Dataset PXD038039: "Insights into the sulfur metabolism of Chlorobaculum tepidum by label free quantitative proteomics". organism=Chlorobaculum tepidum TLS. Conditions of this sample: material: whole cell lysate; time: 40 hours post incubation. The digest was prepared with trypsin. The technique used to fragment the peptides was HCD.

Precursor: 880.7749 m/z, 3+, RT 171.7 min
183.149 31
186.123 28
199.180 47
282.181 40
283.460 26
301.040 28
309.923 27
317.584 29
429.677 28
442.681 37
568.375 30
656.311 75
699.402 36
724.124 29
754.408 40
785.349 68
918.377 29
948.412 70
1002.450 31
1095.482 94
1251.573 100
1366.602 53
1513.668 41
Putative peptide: LIGKGETPIAFFDGVFYESHQER
Confidence: 90%
Monoisotopic mass: 2639.3020 Da
Error: +0.3 ppm
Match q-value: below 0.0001
From protein: Uncharacterized protein (CT1940, Q8KB51)
Identified fragments: 186.12 (internal GK) | 199.18 (a(2)) | 282.18 (internal PIA) | 656.31 (y(5)) | 699.40 (b(7)) | 785.35 (y(6)) | 948.41 (y(7)) | 1095.48 (y(8)) | 1251.57 (y(10)) | 1366.60 (y(11)) | 1513.67 (y(12))